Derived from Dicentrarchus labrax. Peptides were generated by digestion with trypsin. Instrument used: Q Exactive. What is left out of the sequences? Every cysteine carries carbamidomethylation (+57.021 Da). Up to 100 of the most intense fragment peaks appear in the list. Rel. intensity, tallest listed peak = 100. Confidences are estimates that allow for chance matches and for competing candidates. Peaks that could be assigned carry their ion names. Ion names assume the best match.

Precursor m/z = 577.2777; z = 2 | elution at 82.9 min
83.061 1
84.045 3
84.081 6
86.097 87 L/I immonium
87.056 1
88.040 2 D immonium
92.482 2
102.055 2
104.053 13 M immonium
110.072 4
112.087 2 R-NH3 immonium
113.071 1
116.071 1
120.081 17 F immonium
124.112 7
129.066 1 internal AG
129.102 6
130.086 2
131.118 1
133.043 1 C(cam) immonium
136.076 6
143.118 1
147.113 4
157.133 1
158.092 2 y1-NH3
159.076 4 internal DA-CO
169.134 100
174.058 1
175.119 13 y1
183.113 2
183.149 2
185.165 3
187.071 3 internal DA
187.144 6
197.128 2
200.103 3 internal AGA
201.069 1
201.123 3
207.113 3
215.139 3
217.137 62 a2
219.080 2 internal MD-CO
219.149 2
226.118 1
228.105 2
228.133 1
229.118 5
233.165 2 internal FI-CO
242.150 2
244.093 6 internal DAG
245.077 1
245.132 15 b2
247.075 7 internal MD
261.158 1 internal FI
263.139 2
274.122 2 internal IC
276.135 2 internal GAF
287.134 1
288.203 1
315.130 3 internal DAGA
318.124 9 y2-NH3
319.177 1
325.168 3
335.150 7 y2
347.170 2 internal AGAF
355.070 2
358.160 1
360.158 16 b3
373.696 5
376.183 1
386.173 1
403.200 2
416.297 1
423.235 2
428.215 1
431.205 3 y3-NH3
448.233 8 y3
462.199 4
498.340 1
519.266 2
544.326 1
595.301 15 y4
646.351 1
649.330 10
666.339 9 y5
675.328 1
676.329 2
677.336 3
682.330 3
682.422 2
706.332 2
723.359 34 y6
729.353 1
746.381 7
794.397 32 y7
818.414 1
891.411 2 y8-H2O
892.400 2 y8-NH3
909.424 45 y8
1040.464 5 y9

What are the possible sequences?
LMDAGAFICR (secure)

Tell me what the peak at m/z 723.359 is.
Ion y6 is the peak at m/z 723.359: the last 6 residues (GAFICR), charge 1+.

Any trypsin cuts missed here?
There are none.

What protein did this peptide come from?
hydroxymethylglutaryl-CoA lyase (hmgcl, A0A8C4DDR1), residues 311 to 320.